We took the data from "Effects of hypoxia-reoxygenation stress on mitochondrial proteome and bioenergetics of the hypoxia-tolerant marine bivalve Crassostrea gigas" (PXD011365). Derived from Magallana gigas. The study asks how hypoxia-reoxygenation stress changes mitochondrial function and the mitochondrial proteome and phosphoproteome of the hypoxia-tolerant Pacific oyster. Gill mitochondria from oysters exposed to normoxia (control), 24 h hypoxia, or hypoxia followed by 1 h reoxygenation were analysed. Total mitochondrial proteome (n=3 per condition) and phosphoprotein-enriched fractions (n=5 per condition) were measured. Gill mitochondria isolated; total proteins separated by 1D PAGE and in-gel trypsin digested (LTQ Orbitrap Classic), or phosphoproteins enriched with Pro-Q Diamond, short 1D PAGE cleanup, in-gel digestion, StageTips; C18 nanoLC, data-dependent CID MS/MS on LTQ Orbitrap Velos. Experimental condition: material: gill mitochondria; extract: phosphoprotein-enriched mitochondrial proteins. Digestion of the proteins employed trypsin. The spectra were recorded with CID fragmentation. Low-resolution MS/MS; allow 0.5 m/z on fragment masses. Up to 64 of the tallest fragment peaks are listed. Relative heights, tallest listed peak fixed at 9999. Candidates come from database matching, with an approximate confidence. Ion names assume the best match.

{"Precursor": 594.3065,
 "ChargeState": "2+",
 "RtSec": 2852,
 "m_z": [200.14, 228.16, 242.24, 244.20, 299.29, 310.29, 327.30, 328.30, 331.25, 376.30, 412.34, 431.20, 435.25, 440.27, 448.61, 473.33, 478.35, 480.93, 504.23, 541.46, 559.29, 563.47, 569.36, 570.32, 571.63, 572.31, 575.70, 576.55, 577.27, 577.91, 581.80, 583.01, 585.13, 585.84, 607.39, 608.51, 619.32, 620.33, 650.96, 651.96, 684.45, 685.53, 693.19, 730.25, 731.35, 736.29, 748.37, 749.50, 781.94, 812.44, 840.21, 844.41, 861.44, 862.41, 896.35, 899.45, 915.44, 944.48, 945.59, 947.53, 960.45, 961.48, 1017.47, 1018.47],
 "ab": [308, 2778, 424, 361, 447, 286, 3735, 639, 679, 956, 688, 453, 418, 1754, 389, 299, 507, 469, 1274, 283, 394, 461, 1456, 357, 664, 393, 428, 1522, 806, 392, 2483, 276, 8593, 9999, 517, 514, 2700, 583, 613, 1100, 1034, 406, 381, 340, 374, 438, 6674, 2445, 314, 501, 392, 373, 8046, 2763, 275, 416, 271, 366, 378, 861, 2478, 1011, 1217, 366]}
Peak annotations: [(376.30, "y3"), (504.23, "y4"), (619.32, "y5"), (748.37, "y6"), (861.44, "y7"), (431.20, "y7(2+)"), (960.45, "y8"), (1017.47, "y9"), (228.16, "b2"), (327.30, "b3"), (440.27, "b4"), (569.36, "b5"), (684.45, "b6"), (812.44, "b7"), (899.45, "b8"), (730.25, "y6-H2O"), (731.35, "y6-NH3"), (844.41, "y7-NH3"), (200.14, "a2"), (299.29, "a3"), (412.34, "a4"), (585.13, "precursor-H2O(2+)"), (570.32, "b5 isotope"), (620.33, "y5 isotope"), (685.53, "b6 isotope"), (749.50, "y6 isotope"), (862.41, "y7 isotope"), (961.48, "y8 isotope"), (1018.47, "y9 isotope")]
Peptide: [+57.0215]-LGVIEDQSNR
ID confidence: 90%
Close rivals: none in contention
Mods: carbamidomethylation on the N-terminus; Elemental formula: C48H82N16O19; Theoretical neutral mass: 1186.5942 Da; Bond coverage: 8 of 9